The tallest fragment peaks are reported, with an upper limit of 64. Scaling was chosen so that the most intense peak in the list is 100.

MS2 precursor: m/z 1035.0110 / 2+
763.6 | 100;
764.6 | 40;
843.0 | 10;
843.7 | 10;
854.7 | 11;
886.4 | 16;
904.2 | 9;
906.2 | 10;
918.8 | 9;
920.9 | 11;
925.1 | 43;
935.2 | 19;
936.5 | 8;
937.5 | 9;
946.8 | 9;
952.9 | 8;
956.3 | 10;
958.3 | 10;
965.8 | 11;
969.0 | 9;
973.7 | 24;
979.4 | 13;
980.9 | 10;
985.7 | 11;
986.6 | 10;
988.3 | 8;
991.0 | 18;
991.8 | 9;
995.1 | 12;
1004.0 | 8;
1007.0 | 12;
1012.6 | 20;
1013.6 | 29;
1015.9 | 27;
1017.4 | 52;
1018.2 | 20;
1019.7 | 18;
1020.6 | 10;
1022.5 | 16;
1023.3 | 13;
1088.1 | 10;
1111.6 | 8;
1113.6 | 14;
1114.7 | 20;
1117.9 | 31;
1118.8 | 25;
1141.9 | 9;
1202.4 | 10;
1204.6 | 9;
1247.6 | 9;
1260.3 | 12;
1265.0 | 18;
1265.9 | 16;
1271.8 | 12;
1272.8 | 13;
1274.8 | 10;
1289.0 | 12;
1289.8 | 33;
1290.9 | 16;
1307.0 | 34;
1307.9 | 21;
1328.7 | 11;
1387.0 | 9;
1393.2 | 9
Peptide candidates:
  FDVSNNQFSGPIPSSFLGR 0.90
Modifications: none
Elemental formula: C93H137N25O29
Intensity explained: 34%
Cleavages seen: 4 of 18
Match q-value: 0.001
Observed mass: 2068.007 Da
Residues the ladder does not order: F1-Q7, S9-G10, P11-I12, P13-R19
Fragment assignments: 763.6 (y7), 764.6 (y7+i), 952.9 (y18-H2O(2+)), 973.7 (y9), 1117.9 (y11), 1118.8 (y11+i), 1265.0 (y12), 1265.9 (y12+i), 1289.8 (b12-NH3), 1290.9 (b12-NH3+i), 1307.0 (b12), 1307.9 (b12+i)

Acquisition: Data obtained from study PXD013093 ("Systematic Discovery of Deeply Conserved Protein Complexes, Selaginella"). Species sampled: Selaginella moellendorffii. Recorded for this sample: run type: fraction series; material: green tissue; extract: native protein extract, size exclusion chromatography; fraction: SEC fraction 04. Protein cleavage by trypsin. Measured on Orbitrap Fusion Lumos. Fragment m/z values are accurate only to about 0.5.